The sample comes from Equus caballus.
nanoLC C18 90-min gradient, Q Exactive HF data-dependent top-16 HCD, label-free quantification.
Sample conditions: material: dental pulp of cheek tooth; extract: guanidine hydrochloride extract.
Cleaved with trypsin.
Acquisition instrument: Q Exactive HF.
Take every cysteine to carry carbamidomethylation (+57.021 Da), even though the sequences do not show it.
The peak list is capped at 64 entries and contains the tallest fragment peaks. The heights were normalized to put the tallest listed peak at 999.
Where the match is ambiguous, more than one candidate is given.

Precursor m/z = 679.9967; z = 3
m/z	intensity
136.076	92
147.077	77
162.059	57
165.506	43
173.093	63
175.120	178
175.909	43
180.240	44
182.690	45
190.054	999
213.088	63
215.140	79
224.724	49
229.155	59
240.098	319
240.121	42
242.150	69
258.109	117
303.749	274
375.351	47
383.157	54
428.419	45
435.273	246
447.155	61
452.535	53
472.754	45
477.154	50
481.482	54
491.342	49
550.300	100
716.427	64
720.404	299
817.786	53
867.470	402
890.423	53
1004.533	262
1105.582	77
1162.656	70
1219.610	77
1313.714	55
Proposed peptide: (ac)-M(ox)EQLSTANTHFAVDLFR, secure
Mods: acetylation on the N-terminus and oxidation on M1
Theoretical neutral mass: 2036.9626 Da
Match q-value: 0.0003
Taxon: Equus caballus
Peak identities: 162.059 is a1, 173.093 is int TA, 175.120 is y1, 190.054 is b1, 240.098 is int EQ-H2O, 242.150 is int QL, 258.109 is int EQ, 383.157 is b3-CH4SO, 435.273 is y3, 447.155 is b3, 550.300 is y4, 720.404 is y6, 867.470 is y7, 1004.533 is y8, 1105.582 is y9